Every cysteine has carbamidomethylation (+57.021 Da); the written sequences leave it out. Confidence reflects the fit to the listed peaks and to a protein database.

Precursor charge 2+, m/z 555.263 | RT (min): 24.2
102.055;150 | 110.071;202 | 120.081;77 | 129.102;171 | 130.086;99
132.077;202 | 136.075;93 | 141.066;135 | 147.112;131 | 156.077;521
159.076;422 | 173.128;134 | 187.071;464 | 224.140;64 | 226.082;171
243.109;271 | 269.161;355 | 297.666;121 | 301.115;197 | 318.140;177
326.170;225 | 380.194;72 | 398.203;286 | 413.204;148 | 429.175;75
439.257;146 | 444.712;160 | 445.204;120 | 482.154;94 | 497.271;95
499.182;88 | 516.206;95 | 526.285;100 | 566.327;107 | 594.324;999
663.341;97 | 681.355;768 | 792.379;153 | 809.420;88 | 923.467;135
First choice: GENQSPVELH
Estimated probability: 0.99
Next best: none
Monoisotopic mass: 1108.5149 Da
Intensity explained: 72%
Source protein: Carbonic anhydrase 3 (CA3, P07451)
Precursor neutral mass: 1108.511 Da
Stretches of unproven order: G1-E2
Annotation:
m/z 102.055: immonium E
m/z 110.071: immonium H
m/z 156.077: y(1)
m/z 159.076: a(2)
m/z 187.071: b(2)
m/z 243.109: internal NQ
m/z 269.161: y(2)
m/z 297.666: y(5)++
m/z 301.115: b(3)
m/z 326.170: internal PVE
m/z 380.194: y(3)-H2O
m/z 398.203: y(3)
m/z 413.204: internal SPVE
m/z 429.175: b(4)
m/z 439.257: internal PVEL
m/z 497.271: y(4)
m/z 499.182: b(5)-NH3
m/z 516.206: b(5)
m/z 594.324: y(5)
m/z 663.341: y(6)-H2O
m/z 681.355: y(6)
m/z 809.420: y(7)

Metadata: Taxonomy: Homo sapiens. Fragmentation: HCD.